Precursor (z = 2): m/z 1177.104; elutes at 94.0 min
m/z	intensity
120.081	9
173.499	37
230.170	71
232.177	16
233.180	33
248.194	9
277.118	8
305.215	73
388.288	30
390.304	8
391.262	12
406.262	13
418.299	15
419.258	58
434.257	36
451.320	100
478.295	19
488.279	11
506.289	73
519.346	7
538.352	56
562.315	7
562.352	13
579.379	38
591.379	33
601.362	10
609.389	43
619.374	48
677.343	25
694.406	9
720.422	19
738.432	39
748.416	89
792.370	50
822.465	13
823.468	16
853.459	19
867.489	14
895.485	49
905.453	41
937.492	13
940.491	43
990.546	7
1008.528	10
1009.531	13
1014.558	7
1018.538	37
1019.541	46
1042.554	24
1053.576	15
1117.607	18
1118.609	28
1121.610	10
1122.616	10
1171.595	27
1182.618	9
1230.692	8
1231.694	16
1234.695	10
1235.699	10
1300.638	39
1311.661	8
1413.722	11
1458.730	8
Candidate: (tmtpro)-NSIEFFEEISDEASK(tmtpro)
P(correct): 0.99
Monoisotopic mass: 2352.1982 Da
Explained intensity: 57%
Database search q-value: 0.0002
Residues whose order the peaks leave open: none
Annotated peaks: 120.081: immonium F, 277.118: internal EF, 305.215: tag ion, 391.262: a1, 419.258: b1, 451.320: y1, 478.295: a2, 488.279: b2-H2O, 506.289: b2, 538.352: y2, 591.379: a3, 601.362: b3-H2O, 609.389: y3, 619.374: b3, 720.422: y4-H2O, 738.432: y4, 748.416: b4, 853.459: y5, 867.489: a5, 895.485: b5, 940.491: y6, 1014.558: a6, 1042.554: b6, 1053.576: y7, 1171.595: b7, 1182.618: y8, 1300.638: b8, 1311.661: y9, 1413.722: b9, 1458.730: y10
Probably co-isolated: (tmtpro)-EQDDLLVLLADQDQK(tmtpro) (2+), giving 562.315: b2, 579.379: y2, 677.343: b3, 694.406: y3, 792.370: b4, 822.465: y4, 905.453: b5, 937.492: y5, 1008.528: y6, 1018.538: b6, 1117.607: b7, 1121.610: y7, 1230.692: b8, 1234.695: y8

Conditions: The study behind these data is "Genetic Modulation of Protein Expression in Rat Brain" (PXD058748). The origin of the sample is Rattus norvegicus. Conditions of this sample: material: whole brain. Cleaved with trypsin. Instrument: Orbitrap Fusion (fragmentation by HCD).